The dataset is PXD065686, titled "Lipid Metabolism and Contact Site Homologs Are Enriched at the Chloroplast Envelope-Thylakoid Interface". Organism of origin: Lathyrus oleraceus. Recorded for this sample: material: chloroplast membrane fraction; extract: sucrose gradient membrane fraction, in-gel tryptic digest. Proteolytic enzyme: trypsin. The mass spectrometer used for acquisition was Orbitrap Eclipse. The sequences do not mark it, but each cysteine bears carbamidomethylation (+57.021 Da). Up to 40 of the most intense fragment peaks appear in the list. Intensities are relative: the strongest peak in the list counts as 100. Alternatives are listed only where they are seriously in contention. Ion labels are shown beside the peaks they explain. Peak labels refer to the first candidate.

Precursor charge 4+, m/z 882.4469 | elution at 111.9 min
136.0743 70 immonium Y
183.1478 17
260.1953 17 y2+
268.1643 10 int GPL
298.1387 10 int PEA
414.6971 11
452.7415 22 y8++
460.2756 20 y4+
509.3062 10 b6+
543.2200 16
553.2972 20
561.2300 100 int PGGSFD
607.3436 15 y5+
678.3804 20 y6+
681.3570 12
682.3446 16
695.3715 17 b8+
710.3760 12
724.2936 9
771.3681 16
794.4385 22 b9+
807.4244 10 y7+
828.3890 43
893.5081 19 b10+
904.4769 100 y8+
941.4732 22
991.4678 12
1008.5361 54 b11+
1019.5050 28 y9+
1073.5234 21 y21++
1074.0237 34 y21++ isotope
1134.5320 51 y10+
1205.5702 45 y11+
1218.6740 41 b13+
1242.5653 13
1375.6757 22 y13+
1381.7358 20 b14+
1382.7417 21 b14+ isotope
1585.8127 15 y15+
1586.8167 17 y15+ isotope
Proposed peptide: IAGGPLGEVVDPLYPGGSFDPLGLADDPEAFAELK, 99%
Elemental formula: C162H244N36O52 | Monoisotopic mass: 3525.7555 Da | Precursor error: +0.8 ppm | Cleavages seen: 18 of 34 | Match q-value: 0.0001 | Residues whose order the peaks leave open: I1-L6, G7-E8, P12-L13, P15-D20, P21-L22, G23-L24, A32-E33, L34-K35